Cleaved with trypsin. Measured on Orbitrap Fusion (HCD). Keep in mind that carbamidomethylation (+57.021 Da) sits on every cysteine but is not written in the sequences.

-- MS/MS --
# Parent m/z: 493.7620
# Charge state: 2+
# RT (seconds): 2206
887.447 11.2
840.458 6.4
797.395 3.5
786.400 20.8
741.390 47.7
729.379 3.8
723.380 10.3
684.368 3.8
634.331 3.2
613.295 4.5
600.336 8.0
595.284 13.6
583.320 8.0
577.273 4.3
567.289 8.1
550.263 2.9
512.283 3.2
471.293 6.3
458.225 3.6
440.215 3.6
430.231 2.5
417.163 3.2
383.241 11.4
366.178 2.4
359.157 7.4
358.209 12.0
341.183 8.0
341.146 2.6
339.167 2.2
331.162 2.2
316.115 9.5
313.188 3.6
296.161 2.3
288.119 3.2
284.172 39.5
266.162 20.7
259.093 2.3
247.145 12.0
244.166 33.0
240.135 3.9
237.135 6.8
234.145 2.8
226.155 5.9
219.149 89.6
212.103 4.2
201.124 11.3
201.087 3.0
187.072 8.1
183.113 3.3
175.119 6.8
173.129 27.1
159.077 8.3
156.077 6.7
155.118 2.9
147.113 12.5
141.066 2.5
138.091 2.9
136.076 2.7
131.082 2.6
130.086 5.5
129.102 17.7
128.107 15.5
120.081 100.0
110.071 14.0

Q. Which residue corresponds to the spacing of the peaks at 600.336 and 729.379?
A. The residue matching the gap of 129.043 is glutamate (E), residue mass 129.043.

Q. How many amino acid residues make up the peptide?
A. 9 residues in total.

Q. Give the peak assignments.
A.
129.102  y1-H2O
130.086  y1-NH3
147.113  y1
173.129  a2
183.113  b2-H2O
201.124  b2
226.155  y2-H2O
240.135  b3-H2O
244.166  y2
288.119  internal TGE
316.115  internal GEE
341.183  y3-NH3
358.209  y3
417.163  internal TGEE
471.293  y4
600.336  y5
729.379  y6
786.400  y7
887.447  y8

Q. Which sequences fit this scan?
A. VTGEELNPK [firm]
Looks chimeric with: FVGTAEVHK/2 at m/z 494.27, with b2 247.145, y2 284.172, y3 383.241, y4 512.283, y5 583.320, y6 684.368, y7 741.390, y8 840.458